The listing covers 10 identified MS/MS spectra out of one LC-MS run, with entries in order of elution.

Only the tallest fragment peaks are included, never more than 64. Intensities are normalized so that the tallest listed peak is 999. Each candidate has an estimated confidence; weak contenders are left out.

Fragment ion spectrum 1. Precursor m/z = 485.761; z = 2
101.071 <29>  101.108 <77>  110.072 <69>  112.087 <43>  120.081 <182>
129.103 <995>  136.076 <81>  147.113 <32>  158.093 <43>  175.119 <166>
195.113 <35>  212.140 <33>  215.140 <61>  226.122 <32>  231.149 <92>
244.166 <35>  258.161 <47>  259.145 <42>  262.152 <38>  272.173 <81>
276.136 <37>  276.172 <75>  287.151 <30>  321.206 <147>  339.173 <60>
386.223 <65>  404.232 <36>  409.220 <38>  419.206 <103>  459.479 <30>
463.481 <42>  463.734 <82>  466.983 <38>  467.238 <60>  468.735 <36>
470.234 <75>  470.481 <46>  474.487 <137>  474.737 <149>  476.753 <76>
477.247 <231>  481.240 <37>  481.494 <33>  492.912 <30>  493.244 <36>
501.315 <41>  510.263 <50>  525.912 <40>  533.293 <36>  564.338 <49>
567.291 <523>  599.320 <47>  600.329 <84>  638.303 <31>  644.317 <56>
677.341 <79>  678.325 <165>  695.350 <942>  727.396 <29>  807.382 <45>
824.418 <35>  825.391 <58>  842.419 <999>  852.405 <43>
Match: KFQGTFSR, near certain, 99%
Modified residues: none
Formula: C44H67N13O12
Intensity explained: 56%
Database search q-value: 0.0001
Stretches of unproven order: G4-T5
Fragment assignments: {"101.071": "Imm-Q", "101.108": "a1+", "112.087": "Imm-R-NH3", "120.081": "Imm-F", "158.093": "y1-NH3+", "175.119": "y1+", "258.161": "b2-H2O+", "259.145": "b2-NH3+", "262.152": "y2+", "276.136": "int. FQ", "276.172": "b2+", "339.173": "y6-H2O++", "386.223": "b3-H2O+", "404.232": "b3+", "409.220": "y3+", "476.753": "prec-H2O++", "477.247": "prec-NH3++", "493.244": "y4-NH3+", "567.291": "y5+", "677.341": "y6-H2O+", "678.325": "y6-NH3+", "695.350": "y6+", "825.391": "y7-NH3+", "842.419": "y7+"}

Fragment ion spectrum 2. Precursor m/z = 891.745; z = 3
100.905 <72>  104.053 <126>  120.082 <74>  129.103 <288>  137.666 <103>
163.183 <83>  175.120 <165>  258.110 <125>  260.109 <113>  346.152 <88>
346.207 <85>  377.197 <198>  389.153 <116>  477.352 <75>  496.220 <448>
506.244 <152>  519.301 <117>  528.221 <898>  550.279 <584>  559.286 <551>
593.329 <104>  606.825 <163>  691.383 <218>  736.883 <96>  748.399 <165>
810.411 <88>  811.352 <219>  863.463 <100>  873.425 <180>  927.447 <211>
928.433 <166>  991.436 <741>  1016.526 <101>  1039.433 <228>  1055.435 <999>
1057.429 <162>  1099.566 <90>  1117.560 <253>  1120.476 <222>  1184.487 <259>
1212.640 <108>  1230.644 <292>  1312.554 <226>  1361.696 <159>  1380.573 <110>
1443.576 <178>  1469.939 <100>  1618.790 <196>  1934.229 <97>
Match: KAFTATAGPGNTLMQEPM(ox)SM(ox)AEAMR, near certain, 99%
Modified residues: oxidation on M18 and oxidation on M20
Formula: C110H181N31O38S4
Intensity explained: 77%
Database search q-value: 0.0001
Stretches of unproven order: K1-A5, T6-A7, P9-N11, P17-M18, S19-A21, A23-M24
Fragment assignments: {"104.053": "Imm-M", "120.082": "Imm-F", "175.120": "y1+", "258.110": "int. QE", "260.109": "int. MQ", "377.197": "y3+", "389.153": "int. MQE", "496.220": "y9-CH4SO++", "506.244": "y4+", "519.301": "b5+", "528.221": "y9++", "550.279": "b12-H2O++", "559.286": "b12++", "606.825": "b13-H2O++", "691.383": "b7+", "748.399": "b8+", "811.352": "y7+", "991.436": "y9-CH4SO+", "1016.526": "b11+", "1055.435": "y9+", "1099.566": "b12-H2O+", "1117.560": "b12+", "1120.476": "y10-CH4SO+", "1184.487": "y10+", "1212.640": "b13-H2O+", "1230.644": "b13+", "1312.554": "y11+", "1361.696": "b14+", "1443.576": "y12+", "1618.790": "b16+"}

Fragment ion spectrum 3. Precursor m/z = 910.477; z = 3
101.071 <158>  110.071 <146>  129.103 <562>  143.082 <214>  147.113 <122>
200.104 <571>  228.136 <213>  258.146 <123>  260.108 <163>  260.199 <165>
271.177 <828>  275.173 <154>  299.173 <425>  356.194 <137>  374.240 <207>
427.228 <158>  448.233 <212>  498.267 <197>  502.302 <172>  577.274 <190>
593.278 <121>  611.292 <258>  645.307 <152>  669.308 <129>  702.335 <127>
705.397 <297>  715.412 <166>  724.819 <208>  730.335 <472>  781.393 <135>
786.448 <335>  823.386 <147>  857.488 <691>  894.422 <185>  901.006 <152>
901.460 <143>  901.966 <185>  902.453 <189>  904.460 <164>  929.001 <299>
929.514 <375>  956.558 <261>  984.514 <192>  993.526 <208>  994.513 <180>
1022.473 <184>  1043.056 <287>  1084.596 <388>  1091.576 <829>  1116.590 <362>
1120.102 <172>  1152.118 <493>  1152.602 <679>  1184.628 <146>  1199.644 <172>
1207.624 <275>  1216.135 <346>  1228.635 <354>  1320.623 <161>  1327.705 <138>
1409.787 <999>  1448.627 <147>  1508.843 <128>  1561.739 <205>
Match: AAGVQAM(ox)VEGPGHVPLDQVAANVQVQK, near certain, 99%
Modified residues: oxidation on M7
Formula: C117H193N35O38S
Intensity explained: 61%
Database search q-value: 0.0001
Stretches of unproven order: G10-H13, P15-L16, N22-V23
Fragment assignments: {"101.071": "Imm-Q", "110.071": "Imm-H", "129.103": "y1-H2O+", "143.082": "b2+", "147.113": "y1+", "200.104": "b3+", "228.136": "int. VQ", "258.146": "y2-NH3+", "271.177": "a4+", "275.173": "y2+", "299.173": "b4+", "356.194": "int. QVQ", "374.240": "y3+", "427.228": "b5+", "498.267": "b6+", "502.302": "y4+", "611.292": "b13++", "645.307": "b7+", "705.397": "y13++", "715.412": "y6+", "786.448": "y7+", "857.488": "y8+", "904.460": "prec-H2O+++", "929.001": "y18++", "956.558": "y9+", "984.514": "y19-H2O++", "993.526": "y19++", "1043.056": "y20++", "1084.596": "y10+", "1116.590": "y21++", "1199.644": "y11+", "1207.624": "y23-NH3++", "1216.135": "y23++", "1320.623": "b14+", "1409.787": "y13+", "1508.843": "y14+"}

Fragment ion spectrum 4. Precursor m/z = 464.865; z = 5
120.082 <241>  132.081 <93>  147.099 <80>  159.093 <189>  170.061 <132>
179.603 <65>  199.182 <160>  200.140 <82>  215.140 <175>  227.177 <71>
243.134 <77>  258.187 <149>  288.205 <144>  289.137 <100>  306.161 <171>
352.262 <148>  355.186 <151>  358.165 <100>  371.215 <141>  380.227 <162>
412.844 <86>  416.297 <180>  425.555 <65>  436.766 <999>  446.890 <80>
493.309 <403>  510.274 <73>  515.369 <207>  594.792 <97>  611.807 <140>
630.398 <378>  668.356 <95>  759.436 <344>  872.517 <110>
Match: WFADKKNFANLLLEDVKIR, very likely, 90%
Modified residues: none
Formula: C109H170N28O28
Intensity explained: 80%
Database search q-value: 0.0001
Stretches of unproven order: W1-N10, I18-R19
Fragment assignments: {"120.082": "Imm-F", "159.093": "Imm-W", "199.182": "int. LL-CO", "200.140": "y3-NH3++", "215.140": "int. LE-CO", "227.177": "int. LL", "243.134": "int. LE", "258.187": "y4++", "288.205": "y2+", "306.161": "a2+", "358.165": "int. LED", "371.215": "y6-H2O++", "380.227": "y6++", "416.297": "y3+", "436.766": "y7++", "493.309": "y8++", "515.369": "y4+", "611.807": "b10++", "630.398": "y5+", "668.356": "b11++", "759.436": "y6+", "872.517": "y7+"}

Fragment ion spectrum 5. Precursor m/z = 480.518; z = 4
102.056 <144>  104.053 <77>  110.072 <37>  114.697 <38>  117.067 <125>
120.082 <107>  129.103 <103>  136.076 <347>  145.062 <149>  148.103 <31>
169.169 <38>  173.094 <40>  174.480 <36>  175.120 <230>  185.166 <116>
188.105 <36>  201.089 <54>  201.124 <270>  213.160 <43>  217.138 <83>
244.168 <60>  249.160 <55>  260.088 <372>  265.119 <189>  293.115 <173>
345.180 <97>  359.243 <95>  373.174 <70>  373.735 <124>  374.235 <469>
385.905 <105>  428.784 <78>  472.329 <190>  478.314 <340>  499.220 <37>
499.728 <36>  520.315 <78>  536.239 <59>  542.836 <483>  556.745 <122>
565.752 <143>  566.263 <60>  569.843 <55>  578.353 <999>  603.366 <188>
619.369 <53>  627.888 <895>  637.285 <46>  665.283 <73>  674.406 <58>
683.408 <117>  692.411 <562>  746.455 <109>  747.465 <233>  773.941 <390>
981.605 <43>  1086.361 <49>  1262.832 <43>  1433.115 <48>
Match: SGDIYEVAEVVRNLAKR, near certain, 99%
Modified residues: none
Formula: C83H139N25O27
Intensity explained: 65%
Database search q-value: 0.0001
Stretches of unproven order: S1-G2, V11-K16
Fragment assignments: {"102.056": "Imm-E", "117.067": "a2+", "136.076": "Imm-Y", "145.062": "b2+", "173.094": "int. AE-CO", "175.120": "y1+", "201.089": "int. AE", "260.088": "b3+", "265.119": "int. YE-CO", "293.115": "int. YE", "345.180": "a4+", "373.174": "b4+", "385.905": "y10+++", "428.784": "y7++", "478.314": "y8++", "536.239": "b5+", "542.836": "y9++", "569.843": "y10-NH3++", "578.353": "y10++", "627.888": "y11++", "637.285": "a6+", "665.283": "b6+", "683.408": "y12-H2O++", "692.411": "y12++", "773.941": "y13++"}

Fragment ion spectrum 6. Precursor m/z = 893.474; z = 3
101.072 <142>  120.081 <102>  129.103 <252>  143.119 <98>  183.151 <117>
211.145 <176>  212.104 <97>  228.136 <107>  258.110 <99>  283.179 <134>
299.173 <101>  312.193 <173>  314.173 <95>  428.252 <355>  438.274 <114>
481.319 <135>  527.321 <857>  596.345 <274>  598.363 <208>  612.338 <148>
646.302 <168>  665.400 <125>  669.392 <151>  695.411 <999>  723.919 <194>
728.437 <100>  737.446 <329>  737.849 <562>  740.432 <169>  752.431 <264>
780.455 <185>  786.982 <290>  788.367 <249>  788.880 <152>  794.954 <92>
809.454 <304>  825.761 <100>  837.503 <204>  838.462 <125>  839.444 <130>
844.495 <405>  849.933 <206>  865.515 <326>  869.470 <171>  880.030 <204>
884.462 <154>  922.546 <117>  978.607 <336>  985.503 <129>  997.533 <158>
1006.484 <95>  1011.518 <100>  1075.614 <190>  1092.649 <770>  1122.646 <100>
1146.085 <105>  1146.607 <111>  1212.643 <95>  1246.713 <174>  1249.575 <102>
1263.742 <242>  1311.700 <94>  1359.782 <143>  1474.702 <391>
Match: VLVNGEPFEVQVQEIQEAAAPPSVK, very likely, 90%
Modified residues: none
Formula: C120H192N30O39
Intensity explained: 20%
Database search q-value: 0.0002
Stretches of unproven order: V1-E6, P7-E9, V10-Q11, Q13-I15, P21-K25
Fragment assignments: {"101.072": "Imm-Q", "120.081": "Imm-F", "129.103": "y1-H2O+", "527.321": "y5+", "598.363": "y6+", "612.338": "b6+", "669.392": "y7+", "740.432": "y8+", "869.470": "y9+", "985.503": "b9+", "997.533": "y10+", "1212.643": "b11+", "1311.700": "b12+"}

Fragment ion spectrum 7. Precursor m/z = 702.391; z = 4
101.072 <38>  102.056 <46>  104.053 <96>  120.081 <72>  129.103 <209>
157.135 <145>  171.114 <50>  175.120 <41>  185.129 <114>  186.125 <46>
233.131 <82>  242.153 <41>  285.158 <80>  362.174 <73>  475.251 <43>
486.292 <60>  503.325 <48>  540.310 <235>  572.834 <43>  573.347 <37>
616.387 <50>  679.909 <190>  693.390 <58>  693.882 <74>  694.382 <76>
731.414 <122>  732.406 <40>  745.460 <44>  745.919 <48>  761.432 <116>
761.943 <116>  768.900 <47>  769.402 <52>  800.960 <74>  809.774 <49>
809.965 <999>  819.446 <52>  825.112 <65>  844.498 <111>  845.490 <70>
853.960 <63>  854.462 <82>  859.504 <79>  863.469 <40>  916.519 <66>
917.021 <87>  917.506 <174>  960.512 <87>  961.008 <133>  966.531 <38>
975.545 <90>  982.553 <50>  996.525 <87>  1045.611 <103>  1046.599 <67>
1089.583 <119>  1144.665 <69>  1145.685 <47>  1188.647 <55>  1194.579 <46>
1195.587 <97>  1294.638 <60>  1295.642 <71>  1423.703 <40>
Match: IKNFLDIMNVPYTIVKGDLETRVK, very likely, 90%
Modified residues: none
Formula: C128H212N32O36S
Intensity explained: 59%
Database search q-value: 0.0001
Stretches of unproven order: I1-L5, T13-I14, G17-D18, L19-E20, T21-R22, V23-K24
Fragment assignments: {"102.056": "Imm-E", "104.053": "Imm-M", "120.081": "Imm-F", "129.103": "y1-H2O+", "186.125": "int. KG", "362.174": "int. PYT", "503.325": "y4+", "540.310": "y14+++", "572.834": "y10++", "616.387": "b5+", "679.909": "y12++", "731.414": "b6+", "745.460": "y6+", "761.432": "y13++", "800.960": "y14-H2O++", "809.965": "y14++", "844.498": "b7+", "854.462": "b22+++", "859.504": "y15++", "916.519": "y16++", "917.021": "y16++ M+1", "917.506": "y8+", "975.545": "b8+", "1045.611": "y9+", "1089.583": "b9+", "1144.665": "y10+", "1188.647": "b10+"}

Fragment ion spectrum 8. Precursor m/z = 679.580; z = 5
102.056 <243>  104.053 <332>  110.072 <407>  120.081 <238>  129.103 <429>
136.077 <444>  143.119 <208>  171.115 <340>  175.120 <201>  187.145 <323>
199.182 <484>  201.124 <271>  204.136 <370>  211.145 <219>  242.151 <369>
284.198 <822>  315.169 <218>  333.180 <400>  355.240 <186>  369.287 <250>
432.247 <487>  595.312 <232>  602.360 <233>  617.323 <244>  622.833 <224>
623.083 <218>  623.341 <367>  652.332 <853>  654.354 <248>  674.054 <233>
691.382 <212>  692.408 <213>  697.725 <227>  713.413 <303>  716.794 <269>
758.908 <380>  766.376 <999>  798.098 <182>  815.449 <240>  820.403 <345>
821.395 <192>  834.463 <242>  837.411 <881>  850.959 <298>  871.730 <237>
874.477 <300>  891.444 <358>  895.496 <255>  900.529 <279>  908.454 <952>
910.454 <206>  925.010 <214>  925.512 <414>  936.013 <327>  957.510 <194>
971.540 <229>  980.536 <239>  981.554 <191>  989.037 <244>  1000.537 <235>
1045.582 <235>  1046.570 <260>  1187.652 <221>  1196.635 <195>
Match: LGIIQIVEHPALDAARKGFLETLAANGYVEGK, very likely, 90%
Modified residues: none
Formula: C154H249N41O45
Intensity explained: 42%
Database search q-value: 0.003
Stretches of unproven order: L1-G2, I4-L23, G31-K32
Fragment assignments: {"102.056": "Imm-E", "110.072": "Imm-H", "120.081": "Imm-F", "129.103": "y1-H2O+", "136.077": "Imm-Y", "143.119": "a2+", "171.115": "b2+", "204.136": "y2+", "284.198": "b3+", "315.169": "y3-H2O+", "333.180": "y3+", "432.247": "y4+", "595.312": "y5+", "652.332": "y6+", "766.376": "y7+", "837.411": "y8+", "908.454": "y9+", "989.037": "y19-H2O++"}

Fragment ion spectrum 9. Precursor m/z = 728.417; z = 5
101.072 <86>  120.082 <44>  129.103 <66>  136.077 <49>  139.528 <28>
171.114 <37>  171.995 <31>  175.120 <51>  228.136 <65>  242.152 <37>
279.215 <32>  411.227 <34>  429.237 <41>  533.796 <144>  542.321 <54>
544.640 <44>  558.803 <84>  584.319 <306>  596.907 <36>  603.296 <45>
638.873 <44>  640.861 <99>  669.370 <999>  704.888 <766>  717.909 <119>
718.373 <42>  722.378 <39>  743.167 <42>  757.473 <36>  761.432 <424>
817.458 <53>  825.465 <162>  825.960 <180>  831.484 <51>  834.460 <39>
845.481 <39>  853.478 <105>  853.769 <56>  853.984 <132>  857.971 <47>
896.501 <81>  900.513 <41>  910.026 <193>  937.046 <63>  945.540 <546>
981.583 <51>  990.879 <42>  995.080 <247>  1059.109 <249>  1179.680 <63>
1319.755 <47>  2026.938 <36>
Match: LDSLIKPPGSLGRLEELAVQLAGITGNPRPVVGDR, very likely, 90%
Modified residues: none
Formula: C160H273N47O49
Intensity explained: 78%
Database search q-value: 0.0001
Stretches of unproven order: L1-L4, K6-E16, G26-D34
Fragment assignments: {"101.072": "Imm-Q", "171.114": "int. LG", "175.120": "y1+", "228.136": "int. VQ", "242.152": "int. QL", "411.227": "b4-H2O+", "429.237": "b4+", "533.796": "y10++", "542.321": "b5+", "584.319": "y11++", "640.861": "y12++", "669.370": "y13++", "704.888": "y14++", "761.432": "y15++", "825.465": "y16++", "825.960": "y16++ M+1", "853.478": "b16++", "853.984": "b16++ M+1", "910.026": "b17++", "945.540": "b18++", "995.080": "b19++", "1059.109": "b20++", "1179.680": "b23++"}

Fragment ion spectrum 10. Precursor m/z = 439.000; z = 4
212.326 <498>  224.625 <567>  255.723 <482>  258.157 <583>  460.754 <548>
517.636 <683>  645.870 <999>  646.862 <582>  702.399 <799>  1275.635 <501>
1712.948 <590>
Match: TTFLEKLIAEFERR, very likely, 90%
Modified residues: none
Formula: C80H129N21O23
Intensity explained: 44%
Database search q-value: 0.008
Stretches of unproven order: E5-L7, I8-R14
Fragment assignments: {"460.754": "y7++", "517.636": "y12+++", "645.870": "y10++", "702.399": "y11++"}

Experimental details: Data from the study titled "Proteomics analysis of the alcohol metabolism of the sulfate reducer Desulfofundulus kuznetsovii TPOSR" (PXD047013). Origin (species): Desulfofundulus sp. TPOSR. Experimental condition: strain: TPOSR (DSM 110707); genome: GCF_011393055.1; material: cells; treatment: lactate (20 mM) as electron donor; time: mid-exponential phase. The digesting enzyme was trypsin. Instrument and fragmentation method: Orbitrap Exploris 480, HCD.